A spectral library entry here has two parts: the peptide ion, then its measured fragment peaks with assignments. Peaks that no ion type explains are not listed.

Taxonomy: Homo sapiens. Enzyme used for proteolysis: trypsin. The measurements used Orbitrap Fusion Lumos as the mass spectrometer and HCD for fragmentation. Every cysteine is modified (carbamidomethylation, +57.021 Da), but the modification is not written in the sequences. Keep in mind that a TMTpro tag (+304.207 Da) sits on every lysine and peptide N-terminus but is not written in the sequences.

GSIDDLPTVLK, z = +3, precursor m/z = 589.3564
173.128/0.109[internal-SI-CO] 181.096/0.152[internal-PT-H2O] 199.107/0.108[internal-PT] 201.123/0.167[internal-SI]
305.213/0.183[intact tag] 431.289/0.107[y5²⁺] 451.319/1.000[y1] 564.403/0.605[y2]
663.472/0.107[y3] 792.405/0.790[b5] 861.571/0.123[y5] 905.488/0.649[b6]
ID confidence: 0.99